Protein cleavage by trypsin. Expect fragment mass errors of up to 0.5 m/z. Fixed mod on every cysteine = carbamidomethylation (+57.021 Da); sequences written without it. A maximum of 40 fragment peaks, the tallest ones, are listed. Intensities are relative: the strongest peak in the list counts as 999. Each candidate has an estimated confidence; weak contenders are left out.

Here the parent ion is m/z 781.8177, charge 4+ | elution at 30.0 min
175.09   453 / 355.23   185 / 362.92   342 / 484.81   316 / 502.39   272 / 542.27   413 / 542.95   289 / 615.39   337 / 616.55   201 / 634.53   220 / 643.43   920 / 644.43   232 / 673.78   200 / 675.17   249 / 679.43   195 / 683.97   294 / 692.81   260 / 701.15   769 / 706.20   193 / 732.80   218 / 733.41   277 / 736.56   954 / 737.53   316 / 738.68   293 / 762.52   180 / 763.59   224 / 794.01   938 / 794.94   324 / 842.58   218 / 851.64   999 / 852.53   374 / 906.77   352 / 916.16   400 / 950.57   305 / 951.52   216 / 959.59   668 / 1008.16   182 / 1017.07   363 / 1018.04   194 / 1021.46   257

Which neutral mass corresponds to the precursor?
M = (m/z − 1.00728) × 4 = 3123.242 Da.

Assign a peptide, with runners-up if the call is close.
DKEEIFGSDADSEDDADSDDEDRGQAHR
Chance of being right: 0.99

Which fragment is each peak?
175.09 y1, 362.92 y6 2+, 484.81 y8 2+, 643.43 y11 2+, 701.15 y12 2+, 736.56 y13 2+, 794.01 y14 2+, 851.64 y15 2+, 916.16 y16 2+, 959.59 y17 2+, 1017.07 y18 2+, 502.39 b4, 615.39 b5, 762.52 b6, 842.58 y15-H2O 2+, 1008.16 y18-H2O 2+, 355.23 b3-H2O, 1021.46 b9 or b19 2+

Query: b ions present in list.
b4, b5 and b6.

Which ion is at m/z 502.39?
m/z 502.39 is b4: the first 4 residues (DKEE), charge 1+.

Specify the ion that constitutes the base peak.
That peak, m/z 851.64, is y15 2+: the last 15 residues (DDADSDDEDRGQAHR), charge 2+.

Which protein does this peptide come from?
RNA polymerase II-associated factor 1 homolog (Paf1, Q8K2T8), residues 449 to 476.